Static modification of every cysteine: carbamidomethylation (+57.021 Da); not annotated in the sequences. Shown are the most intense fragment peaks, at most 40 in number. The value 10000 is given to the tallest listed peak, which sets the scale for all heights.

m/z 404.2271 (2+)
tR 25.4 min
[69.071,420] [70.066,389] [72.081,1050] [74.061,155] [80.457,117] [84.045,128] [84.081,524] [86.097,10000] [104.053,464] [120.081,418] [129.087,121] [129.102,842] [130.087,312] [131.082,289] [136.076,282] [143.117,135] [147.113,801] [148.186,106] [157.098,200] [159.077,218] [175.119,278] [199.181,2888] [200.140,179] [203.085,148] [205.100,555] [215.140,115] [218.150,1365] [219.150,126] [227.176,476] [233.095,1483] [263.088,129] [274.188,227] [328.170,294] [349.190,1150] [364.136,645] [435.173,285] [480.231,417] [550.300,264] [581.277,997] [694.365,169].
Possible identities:
1. IITMMAK, 0.99
Elemental formula: C35H66N8O9S2
Monoisotopic mass: 806.4394 Da
Intensity explained: 83%
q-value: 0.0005
Observed mass: 806.440 Da
Order taken from the database: none
Annotated peaks:
ion	m/z
T immonium	74.061
K-NH3 immonium	84.081
L/I immonium	86.097
M immonium	104.053
y1-H2O	129.102
y1-NH3	130.087
y1	147.113
a2	199.181
y2-H2O	200.140
int. MA	203.085
int. TM-CO	205.100
int. IT	215.140
y2	218.150
b2	227.176
int. TM	233.095
int. MM	263.088
y3	349.190
int. TMM	364.136
int. TMMA	435.173
y4	480.231
y5	581.277
y6	694.365

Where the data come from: Organism of origin: Trichuris suis. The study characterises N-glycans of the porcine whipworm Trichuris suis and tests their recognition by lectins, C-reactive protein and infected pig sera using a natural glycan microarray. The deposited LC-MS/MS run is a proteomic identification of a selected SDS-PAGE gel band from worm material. Protease: trypsin. Spectra were acquired on Q Exactive.